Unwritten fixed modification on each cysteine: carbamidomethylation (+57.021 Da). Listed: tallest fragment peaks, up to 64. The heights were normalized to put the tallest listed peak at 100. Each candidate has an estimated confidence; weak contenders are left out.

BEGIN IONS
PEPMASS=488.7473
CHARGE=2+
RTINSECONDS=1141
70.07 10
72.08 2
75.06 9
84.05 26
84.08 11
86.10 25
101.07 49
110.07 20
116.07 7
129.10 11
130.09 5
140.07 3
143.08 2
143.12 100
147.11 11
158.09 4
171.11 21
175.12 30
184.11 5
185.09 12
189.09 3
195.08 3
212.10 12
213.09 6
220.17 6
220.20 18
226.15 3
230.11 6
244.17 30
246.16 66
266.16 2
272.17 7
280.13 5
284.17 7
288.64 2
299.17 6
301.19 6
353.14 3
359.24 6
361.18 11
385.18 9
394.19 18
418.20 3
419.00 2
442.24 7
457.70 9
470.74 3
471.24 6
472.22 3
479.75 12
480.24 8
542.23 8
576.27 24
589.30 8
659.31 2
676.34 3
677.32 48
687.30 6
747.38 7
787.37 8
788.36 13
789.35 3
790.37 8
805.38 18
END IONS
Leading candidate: QTASFSAHK - 0.95
Modifications: none
Elemental formula: C42H65N13O14
Calculated monoisotopic mass: 975.4774 Da
Mass error: +2.7 ppm
Explained intensity: 23%
Cleavages seen: 5 of 8
Precursor neutral mass: 975.480 Da
What each peak is:
* 84.05 = imm(Q-NH3)
* 84.08 = imm(K-NH3)
* 101.07 = a1
* 110.07 = imm(H)
* 129.10 = y1-H2O
* 130.09 = y1-NH3
* 147.11 = y1
* 212.10 = b2-H2O
* 213.09 = b2-NH3
* 230.11 = b2
* 266.16 = y2-H2O
* 284.17 = y2
* 442.24 = y4
* 659.31 = y6-NH3
* 676.34 = y6
* 747.38 = y7

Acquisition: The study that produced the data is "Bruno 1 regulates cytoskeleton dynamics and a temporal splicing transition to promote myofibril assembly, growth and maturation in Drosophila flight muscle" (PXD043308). Sample origin: Drosophila melanogaster. The study examines how the CELF family RNA-binding protein Bruno 1 (Bru1) controls myofibril assembly, growth and maturation and a developmental splicing transition in Drosophila indirect flight muscle. Whole-proteome label-free mass spectrometry compared control (w1118) and bru1 mutant (bru1M2) flight muscle at 72 h after puparium formation and in 1-day adults, with 4 biological replicates per genotype, alongside mRNA-Seq. Protein digestion was performed with trypsin. Setup: Q Exactive HF, HCD.